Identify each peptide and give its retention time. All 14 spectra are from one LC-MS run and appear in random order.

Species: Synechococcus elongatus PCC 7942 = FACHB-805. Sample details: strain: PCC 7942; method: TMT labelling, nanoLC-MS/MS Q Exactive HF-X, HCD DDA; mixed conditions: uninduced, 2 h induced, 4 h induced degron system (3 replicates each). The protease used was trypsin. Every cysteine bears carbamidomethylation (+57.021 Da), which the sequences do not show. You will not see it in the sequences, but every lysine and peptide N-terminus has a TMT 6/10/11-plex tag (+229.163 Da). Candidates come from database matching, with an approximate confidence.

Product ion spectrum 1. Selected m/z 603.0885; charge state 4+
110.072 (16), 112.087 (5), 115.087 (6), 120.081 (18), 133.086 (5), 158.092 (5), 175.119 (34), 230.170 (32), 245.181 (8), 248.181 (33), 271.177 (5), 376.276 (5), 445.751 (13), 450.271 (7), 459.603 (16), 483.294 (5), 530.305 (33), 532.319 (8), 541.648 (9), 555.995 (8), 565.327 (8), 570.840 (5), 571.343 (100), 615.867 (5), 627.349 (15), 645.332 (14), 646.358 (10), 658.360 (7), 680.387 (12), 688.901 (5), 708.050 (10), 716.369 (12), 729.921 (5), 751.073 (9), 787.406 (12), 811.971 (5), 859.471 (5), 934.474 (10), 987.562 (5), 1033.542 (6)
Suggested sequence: FIREDKEVFAADGANLR
Estimated confidence: 99%
Alternative assignments: none found
Interpreted peaks:
110.072 16 ?
112.087 5 R-NH3 immonium
115.087 6 ?
120.081 18 F immonium
133.086 5 ?
158.092 5 y(1)-NH3
175.119 34 y(1)
230.170 32 whole tag
245.181 8 ?
248.181 33 ?
271.177 5 y(2)-NH3
376.276 5 ?
445.751 13 b(5) 2+
450.271 7 ?
459.603 16 b(7) 3+
483.294 5 ?
530.305 33 y(5)
532.319 8 ?
541.648 9 b(9) 3+
555.995 8 ?
565.327 8 b(10) 3+
570.840 5 ?
571.343 100 ?
615.867 5 b(6)-NH3 2+
627.349 15 b(12) 3+
645.332 14 y(6)
646.358 10 b(13) 3+
658.360 7 ?
680.387 12 b(7)-NH3 2+
688.901 5 b(7) 2+
708.050 10 b(15) 3+
716.369 12 y(7)
729.921 5 b(8)-NH3 2+
751.073 9 ?
787.406 12 y(8)
811.971 5 b(9) 2+
859.471 5 ?
934.474 10 y(9)
987.562 5 ?
1033.542 6 y(10)
Elution time: 52.3 minutes

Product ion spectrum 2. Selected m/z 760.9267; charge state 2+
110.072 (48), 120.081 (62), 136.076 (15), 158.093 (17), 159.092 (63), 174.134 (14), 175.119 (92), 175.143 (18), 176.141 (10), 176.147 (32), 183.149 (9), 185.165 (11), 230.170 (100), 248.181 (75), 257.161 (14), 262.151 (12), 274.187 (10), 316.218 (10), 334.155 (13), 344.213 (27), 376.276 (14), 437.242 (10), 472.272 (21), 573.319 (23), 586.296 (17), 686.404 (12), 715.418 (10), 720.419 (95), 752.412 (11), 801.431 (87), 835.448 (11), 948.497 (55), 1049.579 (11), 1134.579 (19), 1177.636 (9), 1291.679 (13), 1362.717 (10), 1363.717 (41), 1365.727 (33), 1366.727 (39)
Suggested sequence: NQTIDFWLVR
Estimated confidence: 99%
Alternative assignments: none found
Interpreted peaks:
110.072 48 ?
120.081 62 F immonium
136.076 15 ?
158.093 17 y(1)-NH3
159.092 63 W immonium
174.134 14 ?
175.119 92 y(1)
175.143 18 ?
176.141 10 ?
176.147 32 ?
183.149 9 ?
185.165 11 ?
230.170 100 whole tag
248.181 75 ?
257.161 14 y(2)-NH3
262.151 12 ?
274.187 10 y(2)
316.218 10 a(1)
334.155 13 int(FW)
344.213 27 b(1)
376.276 14 ?
437.242 10 ?
472.272 21 b(2)
573.319 23 b(3)
586.296 17 ?
686.404 12 b(4)
715.418 10 ?
720.419 95 y(5)
752.412 11 precursor-NH3 2+
801.431 87 b(5)
835.448 11 y(6)
948.497 55 b(6)
1049.579 11 y(8)
1134.579 19 b(7)
1177.636 9 y(9)
1291.679 13 ?
1362.717 10 ?
1363.717 41 ?
1365.727 33 ?
1366.727 39 ?
Elution time: 76.2 minutes

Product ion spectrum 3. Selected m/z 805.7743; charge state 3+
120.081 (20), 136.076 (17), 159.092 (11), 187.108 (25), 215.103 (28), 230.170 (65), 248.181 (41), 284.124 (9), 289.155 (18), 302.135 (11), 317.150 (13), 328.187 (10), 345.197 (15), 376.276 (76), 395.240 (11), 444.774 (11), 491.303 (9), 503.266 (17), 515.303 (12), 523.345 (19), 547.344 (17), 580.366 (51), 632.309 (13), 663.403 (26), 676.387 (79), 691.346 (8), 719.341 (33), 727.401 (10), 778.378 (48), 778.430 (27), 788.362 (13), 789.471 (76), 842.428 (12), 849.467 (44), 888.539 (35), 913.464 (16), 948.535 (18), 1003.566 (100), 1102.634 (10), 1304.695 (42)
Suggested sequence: FGLELVDVSDVVADM(ox)GFK
Estimated confidence: 90%
Alternative assignments: none found
Interpreted peaks:
120.081 20 F immonium
136.076 17 ?
159.092 11 ?
187.108 25 int(VS)
215.103 28 int(VD)
230.170 65 whole tag
248.181 41 ?
284.124 9 int(DVS-H2O)
289.155 18 ?
302.135 11 int(DVS)
317.150 13 ?
328.187 10 int(LVD)
345.197 15 ?
376.276 76 y(1)
395.240 11 ?
444.774 11 ?
491.303 9 ?
503.266 17 ?
515.303 12 ?
523.345 19 y(2)
547.344 17 b(3)
580.366 51 y(3)
632.309 13 ?
663.403 26 y(4)-CH4SO
676.387 79 b(4)
691.346 8 ?
719.341 33 ?
727.401 10 y(4)
778.378 48 ?
778.430 27 y(5)-CH4SO
788.362 13 ?
789.471 76 b(5)
842.428 12 y(5)
849.467 44 y(6)-CH4SO
888.539 35 b(6)
913.464 16 y(6)
948.535 18 y(7)-CH4SO
1003.566 100 b(7)
1102.634 10 b(8)
1304.695 42 b(10)
Elution time: 102.8 minutes

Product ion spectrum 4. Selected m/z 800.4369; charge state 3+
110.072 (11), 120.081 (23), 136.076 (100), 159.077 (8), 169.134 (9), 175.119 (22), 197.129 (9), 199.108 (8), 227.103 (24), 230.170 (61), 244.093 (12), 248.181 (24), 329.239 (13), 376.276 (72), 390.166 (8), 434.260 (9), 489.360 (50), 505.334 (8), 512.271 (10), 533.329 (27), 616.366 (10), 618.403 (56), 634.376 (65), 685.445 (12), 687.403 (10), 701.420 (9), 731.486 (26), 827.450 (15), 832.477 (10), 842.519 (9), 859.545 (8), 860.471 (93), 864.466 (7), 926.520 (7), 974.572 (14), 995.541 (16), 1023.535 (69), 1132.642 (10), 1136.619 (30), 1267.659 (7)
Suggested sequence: FGVTPEYLMSADQLEIK
Estimated confidence: 99%
Alternative assignments: none found
Interpreted peaks:
110.072 11 ?
120.081 23 F immonium
136.076 100 Y immonium
159.077 8 int(SA)
169.134 9 ?
175.119 22 ?
197.129 9 ?
199.108 8 int(TP)
227.103 24 int(PE)
230.170 61 whole tag
244.093 12 int(DQ)
248.181 24 ?
329.239 13 ?
376.276 72 y(1)
390.166 8 int(PEY)
434.260 9 b(2)
489.360 50 y(2)
505.334 8 a(3)
512.271 10 ?
533.329 27 b(3)
616.366 10 b(4)-H2O
618.403 56 y(3)
634.376 65 b(4)
685.445 12 ?
687.403 10 ?
701.420 9 ?
731.486 26 y(4)
827.450 15 ?
832.477 10 a(6)
842.519 9 y(5)-NH3
859.545 8 y(5)
860.471 93 b(6)
864.466 7 ?
926.520 7 ?
974.572 14 y(6)
995.541 16 a(7)
1023.535 69 b(7)
1132.642 10 y(8)
1136.619 30 b(8)
1267.659 7 b(9)
Elution time: 90.5 minutes

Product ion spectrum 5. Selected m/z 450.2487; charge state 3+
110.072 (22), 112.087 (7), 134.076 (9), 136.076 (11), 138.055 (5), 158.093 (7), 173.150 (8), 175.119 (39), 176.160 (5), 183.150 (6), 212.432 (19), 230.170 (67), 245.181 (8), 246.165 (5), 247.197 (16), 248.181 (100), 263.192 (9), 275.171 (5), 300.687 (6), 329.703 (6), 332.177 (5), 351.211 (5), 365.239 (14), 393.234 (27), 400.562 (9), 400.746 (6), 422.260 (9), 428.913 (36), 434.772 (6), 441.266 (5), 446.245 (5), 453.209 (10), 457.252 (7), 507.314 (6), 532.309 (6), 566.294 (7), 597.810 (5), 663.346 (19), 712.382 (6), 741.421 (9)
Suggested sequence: YRHPLYDR
Estimated confidence: 99%
Alternative assignments: none found
Interpreted peaks:
110.072 22 H immonium
112.087 7 R-NH3 immonium
134.076 9 ?
136.076 11 Y immonium
138.055 5 ?
158.093 7 y(1)-NH3
173.150 8 ?
175.119 39 y(1)
176.160 5 ?
183.150 6 ?
212.432 19 ?
230.170 67 whole tag
245.181 8 ?
246.165 5 ?
247.197 16 ?
248.181 100 ?
263.192 9 ?
275.171 5 b(2) 2+
300.687 6 ?
329.703 6 ?
332.177 5 y(5) 2+
351.211 5 ?
365.239 14 a(1)
393.234 27 b(1)
400.562 9 ?
400.746 6 ?
422.260 9 ?
428.913 36 ?
434.772 6 ?
441.266 5 ?
446.245 5 ?
453.209 10 y(3)
457.252 7 ?
507.314 6 ?
532.309 6 b(2)-NH3
566.294 7 y(4)
597.810 5 ?
663.346 19 y(5)
712.382 6 ?
741.421 9 ?
Elution time: 16.2 minutes

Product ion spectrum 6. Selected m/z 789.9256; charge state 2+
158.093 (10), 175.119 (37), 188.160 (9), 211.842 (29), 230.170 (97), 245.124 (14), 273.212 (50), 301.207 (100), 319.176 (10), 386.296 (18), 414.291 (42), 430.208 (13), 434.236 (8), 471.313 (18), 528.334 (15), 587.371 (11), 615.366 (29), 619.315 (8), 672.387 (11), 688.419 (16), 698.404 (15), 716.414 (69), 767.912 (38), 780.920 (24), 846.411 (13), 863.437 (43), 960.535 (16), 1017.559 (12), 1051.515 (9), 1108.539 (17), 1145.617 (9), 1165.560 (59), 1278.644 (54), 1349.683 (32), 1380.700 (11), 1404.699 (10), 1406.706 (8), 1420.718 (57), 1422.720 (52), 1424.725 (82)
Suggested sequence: ALGGSTPFGQTASR
Estimated confidence: 99%
Alternative assignments: none found
Interpreted peaks:
158.093 10 y(1)-NH3
175.119 37 y(1)
188.160 9 ?
211.842 29 ?
230.170 97 whole tag
245.124 14 y(2)-NH3
273.212 50 a(1)
301.207 100 b(1)
319.176 10 ?
386.296 18 a(2)
414.291 42 b(2)
430.208 13 int(PFGQ)
434.236 8 y(4)
471.313 18 b(3)
528.334 15 b(4)
587.371 11 a(5)
615.366 29 b(5)
619.315 8 y(6)
672.387 11 ?
688.419 16 a(6)
698.404 15 b(6)-H2O
716.414 69 b(6)
767.912 38 ?
780.920 24 precursor-H2O 2+
846.411 13 y(8)-NH3
863.437 43 y(8)
960.535 16 b(8)
1017.559 12 b(9)
1051.515 9 y(10)
1108.539 17 y(11)
1145.617 9 b(10)
1165.560 59 y(12)
1278.644 54 y(13)
1349.683 32 ?
1380.700 11 ?
1404.699 10 ?
1406.706 8 ?
1420.718 57 ?
1422.720 52 ?
1424.725 82 ?
Elution time: 42.8 minutes

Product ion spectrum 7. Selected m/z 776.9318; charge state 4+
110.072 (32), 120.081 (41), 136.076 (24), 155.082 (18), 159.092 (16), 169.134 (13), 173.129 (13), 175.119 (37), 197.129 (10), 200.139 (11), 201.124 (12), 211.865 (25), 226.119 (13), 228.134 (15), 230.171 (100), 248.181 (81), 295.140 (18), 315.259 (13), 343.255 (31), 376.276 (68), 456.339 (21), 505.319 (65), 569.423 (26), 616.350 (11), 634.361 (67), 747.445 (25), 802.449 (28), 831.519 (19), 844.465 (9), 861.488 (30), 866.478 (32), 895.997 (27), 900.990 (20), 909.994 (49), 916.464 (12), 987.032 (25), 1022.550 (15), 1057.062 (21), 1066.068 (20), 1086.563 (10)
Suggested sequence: ILIFDTTLRDGEQSPGASLNLEEK
Estimated confidence: 99%
Alternative assignments: none found
Interpreted peaks:
110.072 32 ?
120.081 41 F immonium
136.076 24 ?
155.082 18 int(PG)
159.092 16 ?
169.134 13 ?
173.129 13 int(SL-CO)
175.119 37 ?
197.129 10 ?
200.139 11 int(LN-CO)
201.124 12 int(SL)
211.865 25 ?
226.119 13 int(PGA)
228.134 15 int(LN)
230.171 100 whole tag
248.181 81 ?
295.140 18 ?
315.259 13 a(1)
343.255 31 b(1)
376.276 68 y(1)
456.339 21 b(2)
505.319 65 y(2)
569.423 26 b(3)
616.350 11 y(3)-H2O
634.361 67 y(3)
747.445 25 y(4)
802.449 28 b(12) 2+
831.519 19 b(5)
844.465 9 y(5)-NH3
861.488 30 y(5)
866.478 32 b(13) 2+
895.997 27 ?
900.990 20 b(14)-H2O 2+
909.994 49 b(14) 2+
916.464 12 ?
987.032 25 b(16) 2+
1022.550 15 b(17) 2+
1057.062 21 b(18)-H2O 2+
1066.068 20 b(18) 2+
1086.563 10 ?
Elution time: 81.6 minutes

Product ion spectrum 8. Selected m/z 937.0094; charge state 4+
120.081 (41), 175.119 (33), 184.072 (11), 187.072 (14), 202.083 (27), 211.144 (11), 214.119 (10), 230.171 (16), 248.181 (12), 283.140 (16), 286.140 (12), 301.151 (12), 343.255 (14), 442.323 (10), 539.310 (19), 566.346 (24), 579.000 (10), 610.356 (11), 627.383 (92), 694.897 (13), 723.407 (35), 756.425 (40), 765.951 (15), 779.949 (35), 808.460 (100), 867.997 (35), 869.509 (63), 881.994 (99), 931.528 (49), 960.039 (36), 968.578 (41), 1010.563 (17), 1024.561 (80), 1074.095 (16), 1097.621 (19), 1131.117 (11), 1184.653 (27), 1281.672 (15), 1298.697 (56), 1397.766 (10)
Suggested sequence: LVLARPHDQEGIGFVGEVNSVNSEVIEPLLER
Estimated confidence: 99%
Alternative assignments: none found
Interpreted peaks:
120.081 41 F immonium
175.119 33 y(1)
184.072 11 int(NS-H2O)
187.072 14 int(EG)
202.083 27 int(NS)
211.144 11 int(PL)
214.119 10 int(VN)
230.171 16 whole tag
248.181 12 ?
283.140 16 int(VNS-H2O)
286.140 12 int(VGE)
301.151 12 int(VNS)
343.255 14 b(1)
442.323 10 b(2)
539.310 19 b(13) 3+
566.346 24 b(8) 2+
579.000 10 ?
610.356 11 y(5)-NH3
627.383 92 y(5)
694.897 13 b(10) 2+
723.407 35 b(11) 2+
756.425 40 y(6)
765.951 15 ?
779.949 35 b(12) 2+
808.460 100 b(13) 2+
867.997 35 ?
869.509 63 y(7)
881.994 99 b(14) 2+
931.528 49 b(15) 2+
960.039 36 b(16) 2+
968.578 41 y(8)
1010.563 17 ?
1024.561 80 b(17) 2+
1074.095 16 b(18) 2+
1097.621 19 y(9)
1131.117 11 b(19) 2+
1184.653 27 y(10)
1281.672 15 y(11)-NH3
1298.697 56 y(11)
1397.766 10 y(12)
Elution time: 83.8 minutes

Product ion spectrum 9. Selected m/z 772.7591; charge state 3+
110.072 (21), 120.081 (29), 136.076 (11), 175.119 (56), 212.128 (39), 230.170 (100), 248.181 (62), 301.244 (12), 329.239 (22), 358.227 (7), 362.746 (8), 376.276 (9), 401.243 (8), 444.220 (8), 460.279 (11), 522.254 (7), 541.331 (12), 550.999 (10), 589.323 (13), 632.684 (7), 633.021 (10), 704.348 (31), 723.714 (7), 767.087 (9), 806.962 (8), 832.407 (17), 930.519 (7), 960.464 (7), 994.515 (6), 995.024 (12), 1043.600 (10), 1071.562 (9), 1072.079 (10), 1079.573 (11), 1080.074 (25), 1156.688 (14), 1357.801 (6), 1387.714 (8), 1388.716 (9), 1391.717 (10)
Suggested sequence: VMEDQQTVLLEKGPDR
Estimated confidence: 99%
Alternative assignments: none found
Interpreted peaks:
110.072 21 ?
120.081 29 ?
136.076 11 ?
175.119 56 y(1)
212.128 39 ?
230.170 100 whole tag
248.181 62 ?
301.244 12 a(1)
329.239 22 b(1)
358.227 7 ?
362.746 8 ?
376.276 9 ?
401.243 8 y(5) 2+
444.220 8 y(4)
460.279 11 b(2)
522.254 7 ?
541.331 12 ?
550.999 10 ?
589.323 13 b(3)
632.684 7 ?
633.021 10 ?
704.348 31 b(4)
723.714 7 ?
767.087 9 precursor-NH3 3+
806.962 8 y(12) 2+
832.407 17 b(5)
930.519 7 y(6)
960.464 7 b(6)
994.515 6 y(15) 2+
995.024 12 y(15) 2+ 13C
1043.600 10 y(7)
1071.562 9 ?
1072.079 10 ?
1079.573 11 ?
1080.074 25 ?
1156.688 14 y(8)
1357.801 6 ?
1387.714 8 ?
1388.716 9 ?
1391.717 10 ?
Elution time: 53.2 minutes

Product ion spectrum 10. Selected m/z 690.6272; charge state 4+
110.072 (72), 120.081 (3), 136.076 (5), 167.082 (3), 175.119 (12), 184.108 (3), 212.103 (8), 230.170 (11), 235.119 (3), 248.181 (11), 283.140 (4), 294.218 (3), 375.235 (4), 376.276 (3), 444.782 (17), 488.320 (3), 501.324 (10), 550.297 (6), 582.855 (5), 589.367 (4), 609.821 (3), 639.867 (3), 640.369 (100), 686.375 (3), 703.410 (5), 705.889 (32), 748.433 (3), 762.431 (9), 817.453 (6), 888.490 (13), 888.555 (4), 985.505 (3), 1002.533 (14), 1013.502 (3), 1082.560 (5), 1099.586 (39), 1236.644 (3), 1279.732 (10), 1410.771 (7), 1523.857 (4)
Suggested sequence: KVSDLYDMIHPNANNTLTVR
Estimated confidence: 99%
Alternative assignments: none found
Interpreted peaks:
110.072 72 H immonium
120.081 3 ?
136.076 5 Y immonium
167.082 3 ?
175.119 12 y(1)
184.108 3 int(PN-CO)
212.103 8 int(PN)
230.170 11 whole tag
235.119 3 int(HP)
248.181 11 ?
283.140 4 int(PNA)
294.218 3 b(1) 2+
375.235 4 y(3)
376.276 3 ?
444.782 17 b(4) 2+
488.320 3 y(4)
501.324 10 b(5) 2+
550.297 6 y(10) 2+
582.855 5 b(6) 2+
589.367 4 y(5)
609.821 3 y(11)-H2O 2+
639.867 3 ?
640.369 100 b(7) 2+
686.375 3 ?
703.410 5 y(6)
705.889 32 b(8) 2+
748.433 3 ?
762.431 9 b(9) 2+
817.453 6 y(7)
888.490 13 y(8)
888.555 4 b(4)
985.505 3 y(9)-NH3
1002.533 14 y(9)
1013.502 3 ?
1082.560 5 y(10)-NH3
1099.586 39 y(10)
1236.644 3 y(11)
1279.732 10 b(7)
1410.771 7 b(8)
1523.857 4 b(9)
Elution time: 61.3 minutes

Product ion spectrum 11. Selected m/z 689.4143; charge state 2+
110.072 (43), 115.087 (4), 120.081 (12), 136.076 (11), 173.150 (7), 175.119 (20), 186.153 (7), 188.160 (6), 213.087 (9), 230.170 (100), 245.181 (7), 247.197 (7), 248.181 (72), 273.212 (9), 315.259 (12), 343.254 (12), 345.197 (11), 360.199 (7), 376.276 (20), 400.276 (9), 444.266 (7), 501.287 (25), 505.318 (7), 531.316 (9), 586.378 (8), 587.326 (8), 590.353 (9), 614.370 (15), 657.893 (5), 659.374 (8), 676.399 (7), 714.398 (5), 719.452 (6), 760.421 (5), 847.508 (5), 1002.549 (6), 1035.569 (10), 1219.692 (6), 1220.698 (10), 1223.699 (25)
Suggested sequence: LGMQTLEK
Estimated confidence: 99%
Alternative assignments: none found
Interpreted peaks:
110.072 43 ?
115.087 4 ?
120.081 12 ?
136.076 11 ?
173.150 7 ?
175.119 20 ?
186.153 7 ?
188.160 6 ?
213.087 9 ?
230.170 100 whole tag
245.181 7 ?
247.197 7 ?
248.181 72 ?
273.212 9 ?
315.259 12 a(1)
343.254 12 b(1)
345.197 11 ?
360.199 7 ?
376.276 20 y(1)
400.276 9 b(2)
444.266 7 ?
501.287 25 ?
505.318 7 y(2)
531.316 9 b(3)
586.378 8 ?
587.326 8 ?
590.353 9 ?
614.370 15 ?
657.893 5 ?
659.374 8 b(4)
676.399 7 ?
714.398 5 ?
719.452 6 y(4)
760.421 5 b(5)
847.508 5 y(5)
1002.549 6 b(7)
1035.569 10 y(7)
1219.692 6 ?
1220.698 10 ?
1223.699 25 ?
Elution time: 51.7 minutes

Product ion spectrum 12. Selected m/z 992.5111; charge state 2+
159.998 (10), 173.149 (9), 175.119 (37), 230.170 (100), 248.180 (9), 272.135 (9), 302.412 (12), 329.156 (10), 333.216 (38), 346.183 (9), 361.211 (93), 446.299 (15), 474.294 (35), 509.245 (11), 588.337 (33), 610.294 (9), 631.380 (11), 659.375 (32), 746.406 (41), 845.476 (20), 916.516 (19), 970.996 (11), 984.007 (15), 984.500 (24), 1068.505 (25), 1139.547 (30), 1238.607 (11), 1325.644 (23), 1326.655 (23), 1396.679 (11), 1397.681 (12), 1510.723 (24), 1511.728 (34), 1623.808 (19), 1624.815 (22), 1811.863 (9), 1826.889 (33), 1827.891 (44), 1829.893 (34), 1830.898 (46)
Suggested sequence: MLNASVAGGAATTTYGNR
Estimated confidence: 99%
Alternative assignments: none found
Interpreted peaks:
159.998 10 ?
173.149 9 ?
175.119 37 y(1)
230.170 100 whole tag
248.180 9 ?
272.135 9 y(2)-NH3
302.412 12 ?
329.156 10 y(3)-NH3
333.216 38 a(1)
346.183 9 y(3)
361.211 93 b(1)
446.299 15 a(2)
474.294 35 b(2)
509.245 11 y(4)
588.337 33 b(3)
610.294 9 y(5)
631.380 11 a(4)
659.375 32 b(4)
746.406 41 b(5)
845.476 20 b(6)
916.516 19 b(7)
970.996 11 ?
984.007 15 ?
984.500 24 ?
1068.505 25 y(11)
1139.547 30 y(12)
1238.607 11 y(13)
1325.644 23 y(14)
1326.655 23 y(14) 13C
1396.679 11 y(15)
1397.681 12 y(15) 13C
1510.723 24 y(16)
1511.728 34 y(16) 13C
1623.808 19 y(17)
1624.815 22 y(17) 13C
1811.863 9 ?
1826.889 33 ?
1827.891 44 ?
1829.893 34 ?
1830.898 46 ?
Elution time: 47.5 minutes

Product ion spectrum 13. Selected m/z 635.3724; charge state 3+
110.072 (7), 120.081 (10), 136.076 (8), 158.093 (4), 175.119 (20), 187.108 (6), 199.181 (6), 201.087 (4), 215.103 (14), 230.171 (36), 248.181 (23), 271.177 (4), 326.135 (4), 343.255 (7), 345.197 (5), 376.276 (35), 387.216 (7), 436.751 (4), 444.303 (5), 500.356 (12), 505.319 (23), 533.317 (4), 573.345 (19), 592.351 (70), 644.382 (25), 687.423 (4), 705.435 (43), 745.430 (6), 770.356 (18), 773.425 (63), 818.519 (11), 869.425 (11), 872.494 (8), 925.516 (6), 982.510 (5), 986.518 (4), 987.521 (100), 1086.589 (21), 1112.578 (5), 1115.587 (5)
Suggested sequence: LTEAEVDVILSEK
Estimated confidence: 99%
Alternative assignments: none found
Interpreted peaks:
110.072 7 ?
120.081 10 ?
136.076 8 ?
158.093 4 ?
175.119 20 ?
187.108 6 int(VD-CO)
199.181 6 ?
201.087 4 int(EA)
215.103 14 int(VD)
230.171 36 whole tag
248.181 23 ?
271.177 4 ?
326.135 4 ?
343.255 7 b(1)
345.197 5 ?
376.276 35 y(1)
387.216 7 ?
436.751 4 ?
444.303 5 b(2)
500.356 12 ?
505.319 23 y(2)
533.317 4 ?
573.345 19 b(3)
592.351 70 y(3)
644.382 25 b(4)
687.423 4 y(4)-H2O
705.435 43 y(4)
745.430 6 a(5)
770.356 18 ?
773.425 63 b(5)
818.519 11 y(5)
869.425 11 ?
872.494 8 b(6)
925.516 6 ?
982.510 5 ?
986.518 4 ?
987.521 100 b(7)
1086.589 21 b(8)
1112.578 5 ?
1115.587 5 ?
Elution time: 83.4 minutes

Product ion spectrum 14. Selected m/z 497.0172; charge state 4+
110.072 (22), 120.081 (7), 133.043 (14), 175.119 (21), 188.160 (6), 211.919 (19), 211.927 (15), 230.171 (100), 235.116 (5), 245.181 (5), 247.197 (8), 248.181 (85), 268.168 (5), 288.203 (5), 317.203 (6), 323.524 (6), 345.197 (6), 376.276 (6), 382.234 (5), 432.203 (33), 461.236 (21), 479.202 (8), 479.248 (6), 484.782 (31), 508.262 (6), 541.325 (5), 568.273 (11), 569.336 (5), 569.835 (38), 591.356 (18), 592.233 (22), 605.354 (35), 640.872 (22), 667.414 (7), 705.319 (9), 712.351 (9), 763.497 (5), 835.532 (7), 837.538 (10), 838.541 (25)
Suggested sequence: HKEDLGAALCPCR
Estimated confidence: 99%
Alternative assignments: none found
Interpreted peaks:
110.072 22 H immonium
120.081 7 ?
133.043 14 C(cam) immonium
175.119 21 y(1)
188.160 6 ?
211.919 19 ?
211.927 15 ?
230.171 100 whole tag
235.116 5 ?
245.181 5 ?
247.197 8 ?
248.181 85 ?
268.168 5 ?
288.203 5 ?
317.203 6 ?
323.524 6 b(4) 3+
345.197 6 ?
376.276 6 ?
382.234 5 ?
432.203 33 y(3)
461.236 21 ?
479.202 8 ?
479.248 6 ?
484.782 31 b(4) 2+
508.262 6 ?
541.325 5 b(5) 2+
568.273 11 ?
569.336 5 ?
569.835 38 b(6) 2+
591.356 18 ?
592.233 22 y(4)
605.354 35 b(7) 2+
640.872 22 b(8) 2+
667.414 7 ?
705.319 9 y(5)
712.351 9 ?
763.497 5 ?
835.532 7 ?
837.538 10 ?
838.541 25 ?
Elution time: 31.6 minutes